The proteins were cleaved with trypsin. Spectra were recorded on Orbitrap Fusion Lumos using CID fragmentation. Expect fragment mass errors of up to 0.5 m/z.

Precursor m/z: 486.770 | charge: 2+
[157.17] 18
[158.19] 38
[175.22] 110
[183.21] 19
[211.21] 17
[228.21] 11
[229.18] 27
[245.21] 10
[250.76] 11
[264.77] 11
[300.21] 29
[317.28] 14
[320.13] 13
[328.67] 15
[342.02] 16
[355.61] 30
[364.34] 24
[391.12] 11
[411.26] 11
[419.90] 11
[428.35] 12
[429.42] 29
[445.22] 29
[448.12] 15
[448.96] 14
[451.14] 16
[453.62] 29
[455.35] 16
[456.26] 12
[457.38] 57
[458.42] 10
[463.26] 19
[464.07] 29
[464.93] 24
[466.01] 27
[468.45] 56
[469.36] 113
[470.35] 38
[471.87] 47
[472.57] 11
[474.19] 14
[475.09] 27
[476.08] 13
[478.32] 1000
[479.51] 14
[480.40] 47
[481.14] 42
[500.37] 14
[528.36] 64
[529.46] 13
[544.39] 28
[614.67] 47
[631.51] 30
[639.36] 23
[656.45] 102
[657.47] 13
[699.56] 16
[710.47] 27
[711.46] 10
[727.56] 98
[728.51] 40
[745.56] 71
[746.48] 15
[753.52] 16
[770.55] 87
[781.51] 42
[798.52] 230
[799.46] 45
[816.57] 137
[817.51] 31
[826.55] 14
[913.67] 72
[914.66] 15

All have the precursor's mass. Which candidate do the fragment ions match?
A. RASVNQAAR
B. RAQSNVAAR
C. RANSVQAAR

C = RANSVQAAR. How many b and y ions does each candidate match? 13 for A, 10 for B and 17 for C.

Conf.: 0.99
What each peak is:
  175.22 y1
  544.39 y5
  631.51 y6
  745.56 y7
  816.57 y8
  429.42 b4
  528.36 b5
  656.45 b6
  727.56 b7
  798.52 b8
  158.19 y1-17
  229.18 y2-17
  300.21 y3-17
  639.36 b6-17
  710.47 b7-17
  781.51 b8-17
  770.55 a8
  529.46 b5 13C
  657.47 b6 13C
  711.46 b7-17 13C
  746.48 y7 13C
  817.51 y8 13C